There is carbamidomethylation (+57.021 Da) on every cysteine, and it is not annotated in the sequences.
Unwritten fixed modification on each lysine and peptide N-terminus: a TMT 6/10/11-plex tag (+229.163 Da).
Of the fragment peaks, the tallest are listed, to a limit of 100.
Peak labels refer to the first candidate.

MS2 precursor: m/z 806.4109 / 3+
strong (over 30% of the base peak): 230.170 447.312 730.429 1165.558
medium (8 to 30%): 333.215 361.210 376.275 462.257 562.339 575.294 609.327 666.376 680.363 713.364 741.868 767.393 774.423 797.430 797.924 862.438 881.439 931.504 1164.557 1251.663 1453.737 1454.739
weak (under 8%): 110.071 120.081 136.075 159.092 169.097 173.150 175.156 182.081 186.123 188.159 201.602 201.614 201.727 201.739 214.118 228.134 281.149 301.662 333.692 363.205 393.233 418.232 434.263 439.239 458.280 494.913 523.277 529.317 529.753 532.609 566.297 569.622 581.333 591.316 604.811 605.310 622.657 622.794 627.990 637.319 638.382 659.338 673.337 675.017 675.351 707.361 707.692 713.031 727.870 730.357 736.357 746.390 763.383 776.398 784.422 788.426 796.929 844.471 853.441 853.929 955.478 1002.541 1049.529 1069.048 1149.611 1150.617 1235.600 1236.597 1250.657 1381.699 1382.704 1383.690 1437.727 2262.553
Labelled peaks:
* 110.071 = immonium H
* 136.075 = immonium Y
* 159.092 = immonium W
* 182.081 = y_1
* 230.170 = intact tag
* 281.149 = y_2
* 333.692 = b_4(2+)
* 439.239 = b_6(2+)
* 458.280 = b_2
* 529.317 = b_3
* 604.811 = b_9(2+)
* 605.310 = y_9(2+)
* 638.382 = a_4
* 666.376 = b_4
* 673.337 = b_10(2+)
* 741.868 = b_11(2+)
* 853.441 = b_13-H2O(2+)
* 853.929 = b_13-NH3(2+)
* 862.438 = b_13(2+)
* 955.478 = b_14(2+)
* 1069.048 = b_16(2+)
Best candidate: EVAHPNTTEHHIQWINVY
Confidence in the match: 0.90
Chemical formula: C107[13C]4H162N29[15N]O31
Calculated mass: 2416.2127 Da
Precursor error: -0.7 ppm
Backbone bonds with an ion: 11 of 17
Source protein: Neelaredoxin (DQK91_14115, A0A6P1ZET7)
Taxon: Oceanidesulfovibrio marinus
Peptide ends: one end was not made by the enzyme
Order taken from the database: E1-V2, P5-N6, T7-E9, I12-Q13, I15-N16

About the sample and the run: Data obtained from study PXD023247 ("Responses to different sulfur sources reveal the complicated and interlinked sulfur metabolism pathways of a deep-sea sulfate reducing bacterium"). The sample analysed here came from Oceanidesulfovibrio marinus. Sample conditions: run type: fraction series; strain: CS1; material: cells. Enzyme: trypsin. The mass spectrometer used was Q Exactive Plus, with HCD as the fragmentation method.